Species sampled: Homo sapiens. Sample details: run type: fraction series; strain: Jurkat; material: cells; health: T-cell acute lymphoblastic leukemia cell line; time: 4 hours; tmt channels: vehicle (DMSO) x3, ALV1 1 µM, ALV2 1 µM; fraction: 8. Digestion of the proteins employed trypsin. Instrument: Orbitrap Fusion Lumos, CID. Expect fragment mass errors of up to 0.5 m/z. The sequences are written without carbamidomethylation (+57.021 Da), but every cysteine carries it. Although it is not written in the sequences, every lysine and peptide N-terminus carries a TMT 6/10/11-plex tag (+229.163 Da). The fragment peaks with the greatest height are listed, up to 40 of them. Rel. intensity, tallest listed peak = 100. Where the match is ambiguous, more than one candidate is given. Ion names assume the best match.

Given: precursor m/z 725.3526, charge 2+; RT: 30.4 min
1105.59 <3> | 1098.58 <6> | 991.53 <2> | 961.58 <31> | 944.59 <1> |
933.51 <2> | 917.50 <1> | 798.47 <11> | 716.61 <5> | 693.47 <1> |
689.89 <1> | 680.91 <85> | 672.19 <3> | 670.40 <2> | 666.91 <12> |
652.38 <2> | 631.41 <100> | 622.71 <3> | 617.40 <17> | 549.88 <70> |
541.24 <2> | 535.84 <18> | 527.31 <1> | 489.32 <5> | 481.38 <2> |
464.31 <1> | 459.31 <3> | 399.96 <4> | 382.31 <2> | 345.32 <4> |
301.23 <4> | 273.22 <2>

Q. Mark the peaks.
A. 489.32 y4 | 1105.59 y9 | 345.32 b1 | 459.31 b2 | 670.40 b4 | 798.47 b5 | 961.58 b6 | 1098.58 b7 | 549.88 b7^2 | 631.41 b8^2 | 680.91 b9^2 | 716.61 prec-H2O^2

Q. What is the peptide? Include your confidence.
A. DNPNQYHYVA
Confidence in the match: secure
Other possibilities: n/a

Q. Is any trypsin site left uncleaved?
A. Missed sites: 0.

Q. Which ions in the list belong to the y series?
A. y4 and y9.